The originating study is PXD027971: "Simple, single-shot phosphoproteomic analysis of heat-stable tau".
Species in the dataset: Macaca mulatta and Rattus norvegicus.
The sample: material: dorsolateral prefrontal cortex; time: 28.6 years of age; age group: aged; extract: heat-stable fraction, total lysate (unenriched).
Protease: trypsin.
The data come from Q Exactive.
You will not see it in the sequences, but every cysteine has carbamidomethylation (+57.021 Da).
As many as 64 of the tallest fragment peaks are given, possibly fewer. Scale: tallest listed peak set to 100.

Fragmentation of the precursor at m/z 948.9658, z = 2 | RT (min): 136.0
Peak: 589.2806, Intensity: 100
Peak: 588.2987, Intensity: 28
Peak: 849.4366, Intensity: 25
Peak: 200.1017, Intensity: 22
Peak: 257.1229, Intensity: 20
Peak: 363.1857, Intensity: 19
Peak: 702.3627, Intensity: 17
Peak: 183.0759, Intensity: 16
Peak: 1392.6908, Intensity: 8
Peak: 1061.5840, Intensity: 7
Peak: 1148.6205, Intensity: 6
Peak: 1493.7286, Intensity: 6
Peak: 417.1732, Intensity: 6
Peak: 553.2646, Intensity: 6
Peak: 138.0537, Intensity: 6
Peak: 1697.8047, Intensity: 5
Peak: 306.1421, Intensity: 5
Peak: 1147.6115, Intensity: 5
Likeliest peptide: AQGFTEDSIVFLPQ[Deamidated]TDK
Reliability: highly likely, 95%
Mods: deamidation on Q14
Calculated monoisotopic mass: 1895.9153 Da
Precursor mass error: +0.9 ppm
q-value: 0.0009
Observed mass: 1895.917 Da
Fragment annotation: 363.1857 -> y3; 589.2806 -> y5; 702.3627 -> y6; 849.4366 -> y7; 1061.5840 -> y9; 1148.6205 -> y10; 1392.6908 -> y12; 1493.7286 -> y13; 1697.8047 -> y15; 200.1017 -> b2; 257.1229 -> b3; 183.0759 -> b2-NH3; 306.1421 -> internal GFT